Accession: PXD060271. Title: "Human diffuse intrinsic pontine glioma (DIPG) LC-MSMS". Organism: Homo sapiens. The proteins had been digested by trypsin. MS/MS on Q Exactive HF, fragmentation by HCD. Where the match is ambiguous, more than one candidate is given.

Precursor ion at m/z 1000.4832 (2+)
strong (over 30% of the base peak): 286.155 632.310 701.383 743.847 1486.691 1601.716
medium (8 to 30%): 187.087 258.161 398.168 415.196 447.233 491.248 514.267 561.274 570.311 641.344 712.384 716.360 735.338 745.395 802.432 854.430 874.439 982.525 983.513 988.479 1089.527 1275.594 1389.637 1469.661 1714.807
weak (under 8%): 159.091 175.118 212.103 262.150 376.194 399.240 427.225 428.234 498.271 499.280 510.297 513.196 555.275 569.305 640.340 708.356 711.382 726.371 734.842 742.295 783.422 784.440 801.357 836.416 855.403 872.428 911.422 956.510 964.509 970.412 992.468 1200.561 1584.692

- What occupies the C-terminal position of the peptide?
  Arginine, i.e. R.

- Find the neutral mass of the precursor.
  1998.952 Da, the result of (m/z minus 1.00728) times 2.

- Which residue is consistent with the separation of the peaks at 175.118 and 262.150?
  The spacing of 87.032 matches serine (S), whose residue mass is 87.032.

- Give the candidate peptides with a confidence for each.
  VWLDPNE[+57.0215]TNEIANANSR (confidence 0.90)

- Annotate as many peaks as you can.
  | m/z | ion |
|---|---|
| 1486.691 | y13 |
| 286.155 | b2 |
| 743.847 | y13++ |
| 1601.716 | y14 |
| 632.310 | y6 |
| 1089.527 | y10 |
| 258.161 | a2 |
| 745.395 | y7 |
| 988.479 | y9 |
| 561.274 | y5 |
| 1714.807 | y15 |
| 1275.594 | y11 |
| 398.168 | int(PNE[+57.0215]) |
| 1469.661 | y13-NH3 |
| 735.338 | y13-NH3++ |
| 415.196 | int(WLD) |
| 1389.637 | y12 |
| 874.439 | y8 |
| 447.233 | y4 |
| 514.267 | b4 |
| 376.194 | y3 |
| 212.103 | int(PN) |
| 399.240 | b3 |
| 159.091 | immonium W |
| 1584.692 | y14-NH3 |
| 742.295 | int(PNE[+57.0215]TNE) |
| 734.842 | y13-H2O++ |
| 175.118 | y1 |
| 262.150 | y2 |
| 911.422 | b7 |
| 801.357 | y14++ |
| 513.196 | int(DPNE[+57.0215]) |

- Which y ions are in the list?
  y1, y2, y3, y4, y5, y6, y7, y8, y9, y10, y11, y12, y13, y14 and y15.